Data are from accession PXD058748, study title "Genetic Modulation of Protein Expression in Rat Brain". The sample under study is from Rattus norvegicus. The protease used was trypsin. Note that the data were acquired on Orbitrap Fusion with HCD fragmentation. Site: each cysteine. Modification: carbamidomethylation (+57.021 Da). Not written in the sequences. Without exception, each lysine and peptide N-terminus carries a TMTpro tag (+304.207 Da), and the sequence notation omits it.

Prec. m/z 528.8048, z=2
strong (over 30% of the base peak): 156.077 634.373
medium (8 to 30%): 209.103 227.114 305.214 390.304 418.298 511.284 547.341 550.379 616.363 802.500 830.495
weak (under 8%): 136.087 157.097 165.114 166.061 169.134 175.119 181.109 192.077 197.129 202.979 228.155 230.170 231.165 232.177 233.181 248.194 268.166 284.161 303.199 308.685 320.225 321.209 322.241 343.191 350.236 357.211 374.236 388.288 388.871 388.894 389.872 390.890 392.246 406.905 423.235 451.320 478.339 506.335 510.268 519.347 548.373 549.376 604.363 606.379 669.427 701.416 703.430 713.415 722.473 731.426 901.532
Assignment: LESPVAH
Certainty: very high, 99%
PTMs: only the fixed ones; Chemical formula: C41[13C]7H78N10[15N]2O14; Monoisotopic mass: 1055.5936 Da; Error: +1.4 ppm; Explained intensity: 75%; Bond coverage: 6 of 6; Taxon: Rattus norvegicus; Neutral mass: 1055.595 Da; Order taken from the database: none
Ion assignments:
  156.08 y(1)
  227.11 y(2)
  423.24 y(4)
  510.27 y(5)
  418.30 b(1)
  547.34 b(2)
  634.37 b(3)
  731.43 b(4)
  830.50 b(5)
  901.53 b(6)
  209.10 y(2)-H2O
  616.36 b(3)-H2O
  713.42 b(4)-H2O
  390.30 a(1)
  519.35 a(2)
  606.38 a(3)
  703.43 a(4)
  802.50 a(5)
  169.13 internal PV-CO
  197.13 internal PV
  268.17 internal PVA
  284.16 internal SPV
  305.21 whole tag